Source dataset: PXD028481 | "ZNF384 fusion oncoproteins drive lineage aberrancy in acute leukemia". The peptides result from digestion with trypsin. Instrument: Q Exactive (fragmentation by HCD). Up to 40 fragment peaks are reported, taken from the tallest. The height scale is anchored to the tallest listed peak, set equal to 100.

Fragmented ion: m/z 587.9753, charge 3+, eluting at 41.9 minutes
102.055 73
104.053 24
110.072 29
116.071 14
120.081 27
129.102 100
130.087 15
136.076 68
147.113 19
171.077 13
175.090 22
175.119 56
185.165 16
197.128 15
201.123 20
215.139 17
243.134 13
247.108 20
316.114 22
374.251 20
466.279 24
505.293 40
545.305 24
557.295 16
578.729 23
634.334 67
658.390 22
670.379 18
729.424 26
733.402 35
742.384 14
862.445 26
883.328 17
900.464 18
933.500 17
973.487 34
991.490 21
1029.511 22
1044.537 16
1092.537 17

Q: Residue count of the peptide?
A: Length: 15 residues.

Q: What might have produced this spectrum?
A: KLEGELTEEVEMAKR (0.99)

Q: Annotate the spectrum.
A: {"imm(E)": 102.055, "imm(M)": 104.053, "y(1)": 175.119, "int. EGE": 316.114, "y(3)": 374.251, "y(4)": 505.293, "b(5)": 557.295, "y(5)": 634.334, "b(6)": 670.379, "y(6)": 733.402, "y(7)": 862.445, "b(8)": 900.464, "y(8)-H2O": 973.487, "y(8)": 991.490, "b(9)": 1029.511, "y(9)": 1092.537}

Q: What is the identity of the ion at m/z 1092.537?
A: Ion y(9) is the peak at m/z 1092.537: the last 9 residues (TEEVEMAKR), charge 1+.

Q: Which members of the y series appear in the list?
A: y1, y3, y4, y5, y6, y7, y8 and y9.